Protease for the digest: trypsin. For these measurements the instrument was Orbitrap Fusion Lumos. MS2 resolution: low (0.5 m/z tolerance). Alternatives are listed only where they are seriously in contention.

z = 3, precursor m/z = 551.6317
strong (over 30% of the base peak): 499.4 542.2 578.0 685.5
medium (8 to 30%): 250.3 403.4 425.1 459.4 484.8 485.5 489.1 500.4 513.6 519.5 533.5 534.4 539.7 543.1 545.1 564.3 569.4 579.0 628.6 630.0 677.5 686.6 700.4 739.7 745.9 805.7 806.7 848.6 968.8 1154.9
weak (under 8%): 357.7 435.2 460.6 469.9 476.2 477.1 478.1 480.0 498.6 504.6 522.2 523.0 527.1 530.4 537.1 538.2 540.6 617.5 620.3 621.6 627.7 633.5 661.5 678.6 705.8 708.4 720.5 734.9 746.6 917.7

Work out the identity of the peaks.
499.4 -> y4, 250.3 -> y4++, 628.6 -> y5 +E, 685.5 -> y6 +G, 848.6 -> y7 +Y, 425.1 -> y7++, 489.1 -> y8++ +Q, 677.5 -> b6, 805.7 -> b7 +Q, 403.4 -> b7++, 968.8 -> b8 +Y, 513.6 -> b9++ +G, 1154.9 -> b10 +E, 578.0 -> b10++, 504.6 -> b9-H2O++, 500.4 -> y4 iso1, 678.6 -> b6 iso1, 686.6 -> y6 iso1, 806.7 -> b7 iso1

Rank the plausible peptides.
ALEHLLQYGEPNIR (prob. 0.99)

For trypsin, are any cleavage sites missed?
None were missed.

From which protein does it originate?
26S proteasome non-ATPase regulatory subunit 2 homolog (SELMODRAFT_228162, D8RPE1), residues 647 to 660; it is shared, with other genes numbering 1.